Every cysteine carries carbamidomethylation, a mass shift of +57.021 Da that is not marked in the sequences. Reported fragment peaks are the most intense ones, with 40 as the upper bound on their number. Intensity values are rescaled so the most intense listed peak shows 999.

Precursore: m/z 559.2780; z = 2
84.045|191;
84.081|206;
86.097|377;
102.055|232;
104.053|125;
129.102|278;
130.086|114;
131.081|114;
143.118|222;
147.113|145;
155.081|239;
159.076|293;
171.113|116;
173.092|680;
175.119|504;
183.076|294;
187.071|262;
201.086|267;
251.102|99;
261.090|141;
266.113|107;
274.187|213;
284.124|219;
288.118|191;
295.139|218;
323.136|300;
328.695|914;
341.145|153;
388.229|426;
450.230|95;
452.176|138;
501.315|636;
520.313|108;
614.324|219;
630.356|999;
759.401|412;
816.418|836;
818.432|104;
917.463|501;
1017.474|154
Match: EATGEELNVR
Estimated probability: 0.99
Other possibilities: none close
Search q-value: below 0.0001; From protein: Metal-dependent carboxypeptidase (BATR1942_08895, A0ABN3ZD92); Organism: Bacillus atrophaeus; Measured neutral mass: 1116.541 Da
Annotation: 175.119 -> y1 | 274.187 -> y2 | 388.229 -> y3 | 501.315 -> y4 | 630.356 -> y5 | 759.401 -> y6 | 816.418 -> y7 | 917.463 -> y8 | 201.086 -> b2 | 450.230 -> y8-H2O++ | 183.076 -> b2-H2O | 284.124 -> b3-H2O | 341.145 -> b4-H2O | 102.055 -> a1 | 173.092 -> a2 | 131.081 -> int TG-CO | 159.076 -> int TG | 187.071 -> int GE | 288.118 -> int TGE | 84.045 -> imm E-H2O | 86.097 -> imm L/I

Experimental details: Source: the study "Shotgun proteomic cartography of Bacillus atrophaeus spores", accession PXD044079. Sample from Bacillus atrophaeus ATCC 9372. Shotgun proteomics was used to catalogue the proteome of Bacillus atrophaeus spores, a biological indicator used to test decontamination procedures. Four spore protein samples were analysed. Sample details: strain: ATCC 9372; material: spores; extract: SDS-PAGE single band, trypsin digest. Enzyme used for proteolysis: trypsin. Spectra were acquired on Q Exactive HF.